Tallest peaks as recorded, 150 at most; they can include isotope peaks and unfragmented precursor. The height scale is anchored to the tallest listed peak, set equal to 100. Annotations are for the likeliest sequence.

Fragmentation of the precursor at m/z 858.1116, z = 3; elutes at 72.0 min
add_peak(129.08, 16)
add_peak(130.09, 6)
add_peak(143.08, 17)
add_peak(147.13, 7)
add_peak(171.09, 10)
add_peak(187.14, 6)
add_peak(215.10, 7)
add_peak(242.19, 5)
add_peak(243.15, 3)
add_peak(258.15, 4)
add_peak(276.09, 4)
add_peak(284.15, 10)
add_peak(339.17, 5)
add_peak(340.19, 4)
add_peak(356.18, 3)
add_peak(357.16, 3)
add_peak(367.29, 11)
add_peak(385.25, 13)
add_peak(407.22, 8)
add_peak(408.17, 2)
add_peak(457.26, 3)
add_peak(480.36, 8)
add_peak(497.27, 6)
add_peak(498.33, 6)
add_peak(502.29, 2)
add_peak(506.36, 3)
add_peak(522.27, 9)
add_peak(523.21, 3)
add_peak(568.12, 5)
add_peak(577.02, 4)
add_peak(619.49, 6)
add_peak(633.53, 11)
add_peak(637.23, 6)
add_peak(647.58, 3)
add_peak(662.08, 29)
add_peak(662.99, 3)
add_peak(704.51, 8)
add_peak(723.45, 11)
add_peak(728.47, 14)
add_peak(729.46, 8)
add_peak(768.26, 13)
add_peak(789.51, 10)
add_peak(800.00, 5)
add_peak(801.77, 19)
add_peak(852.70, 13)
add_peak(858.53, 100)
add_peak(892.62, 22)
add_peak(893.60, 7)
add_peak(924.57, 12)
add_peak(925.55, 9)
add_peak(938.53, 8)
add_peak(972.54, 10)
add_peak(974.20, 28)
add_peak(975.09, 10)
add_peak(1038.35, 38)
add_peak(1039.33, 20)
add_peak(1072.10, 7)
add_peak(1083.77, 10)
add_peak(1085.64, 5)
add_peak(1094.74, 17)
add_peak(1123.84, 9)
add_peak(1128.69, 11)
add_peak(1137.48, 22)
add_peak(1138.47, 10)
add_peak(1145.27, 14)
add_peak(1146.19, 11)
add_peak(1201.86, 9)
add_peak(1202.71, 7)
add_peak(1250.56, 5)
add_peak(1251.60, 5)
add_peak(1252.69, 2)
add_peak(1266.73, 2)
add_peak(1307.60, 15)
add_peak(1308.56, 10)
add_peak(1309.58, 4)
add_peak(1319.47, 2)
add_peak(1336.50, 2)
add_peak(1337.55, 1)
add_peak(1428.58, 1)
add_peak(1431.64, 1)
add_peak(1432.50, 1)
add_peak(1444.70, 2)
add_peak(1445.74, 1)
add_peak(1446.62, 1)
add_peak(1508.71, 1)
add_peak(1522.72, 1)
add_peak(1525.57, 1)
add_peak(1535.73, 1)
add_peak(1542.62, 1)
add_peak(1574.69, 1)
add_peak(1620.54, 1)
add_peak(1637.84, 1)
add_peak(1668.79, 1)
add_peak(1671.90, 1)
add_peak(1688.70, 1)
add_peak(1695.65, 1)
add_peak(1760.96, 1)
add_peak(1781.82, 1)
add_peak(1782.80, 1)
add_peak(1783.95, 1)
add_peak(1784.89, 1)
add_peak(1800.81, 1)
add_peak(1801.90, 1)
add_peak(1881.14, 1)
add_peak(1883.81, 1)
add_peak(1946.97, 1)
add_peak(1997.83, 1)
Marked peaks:
147.13 y1
276.09 y2
407.22 y3
522.27 y4
637.23 y5
1038.35 y8
1137.48 y9
1250.56 y10
1307.60 y11
1444.70 y12
892.62 y15++
1946.97 y16
974.20 y16++
1094.74 y18++
1145.27 y19++
1201.86 y20++
801.77 y20+++
171.09 b2
284.15 b3
385.25 b4
789.51 b7
1128.69 b10
633.53 b11++
662.08 b12++
768.26 b14++
1083.77 b19++
129.08 y1-H2O
258.15 y2-H2O
1085.64 y18-H2O++
367.29 b4-H2O
480.36 b5-H2O
143.08 a2
408.17 y3 iso1
523.21 y4 iso1
1039.33 y8 iso1
1138.47 y9 iso1
1308.56 y11 iso1
1445.74 y12 iso1
Top hit: GILTLKYPIEHGIVTNWDDMEK [secure]
Formula: C117H182N28O35S
Calculated monoisotopic mass: 2571.3043 Da
Explained intensity: 56%
Cleavages seen: 15 of 21
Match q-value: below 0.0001
Precursor neutral mass: 2571.313 Da

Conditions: Species of origin: Mus musculus. Digest: trypsin. The peptide ions were fragmented by HCD; the mass spectrometer was Orbitrap Fusion. The fragment scans are low resolution (about ±0.5 m/z).